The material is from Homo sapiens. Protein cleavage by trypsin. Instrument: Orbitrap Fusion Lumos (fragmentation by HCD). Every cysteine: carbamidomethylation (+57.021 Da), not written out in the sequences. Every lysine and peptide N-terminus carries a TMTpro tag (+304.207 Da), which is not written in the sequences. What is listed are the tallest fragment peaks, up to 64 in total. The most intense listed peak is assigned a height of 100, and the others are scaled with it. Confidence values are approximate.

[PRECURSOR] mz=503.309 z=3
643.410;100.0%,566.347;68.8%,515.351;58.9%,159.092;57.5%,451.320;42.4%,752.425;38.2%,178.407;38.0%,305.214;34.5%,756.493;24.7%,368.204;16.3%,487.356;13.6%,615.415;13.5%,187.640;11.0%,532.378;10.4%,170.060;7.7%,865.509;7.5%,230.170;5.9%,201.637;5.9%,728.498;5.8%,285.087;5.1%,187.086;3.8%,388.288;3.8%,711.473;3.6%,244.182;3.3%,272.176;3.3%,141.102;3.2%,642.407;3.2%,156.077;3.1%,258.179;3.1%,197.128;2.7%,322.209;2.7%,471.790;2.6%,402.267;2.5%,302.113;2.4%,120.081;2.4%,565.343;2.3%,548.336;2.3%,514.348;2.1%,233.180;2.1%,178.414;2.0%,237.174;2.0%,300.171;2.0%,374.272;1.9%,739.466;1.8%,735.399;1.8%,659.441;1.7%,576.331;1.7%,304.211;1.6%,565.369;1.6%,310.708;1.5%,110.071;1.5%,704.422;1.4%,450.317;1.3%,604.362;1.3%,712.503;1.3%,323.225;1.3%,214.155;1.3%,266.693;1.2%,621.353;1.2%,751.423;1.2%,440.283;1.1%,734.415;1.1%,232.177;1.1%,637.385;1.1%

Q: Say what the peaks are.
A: immonium W (159.092), IW-28 internal (272.176), IW internal (300.171), WD internal (302.113), tag ion (305.214), y3-17^2 (368.204), a1 (374.272), b1 (402.267), y1 (451.320), a2 (487.356), b2 (515.351), y2-18 (548.336), y2 (566.347), a3 (615.415), b3 (643.410), a4 (728.498), y3-18 (734.415), y3-17 (735.399), b4-17 (739.466), y3 (752.425), b4 (756.493), y4 (865.509)

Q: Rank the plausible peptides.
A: PLQIWDK
Reliability: 99%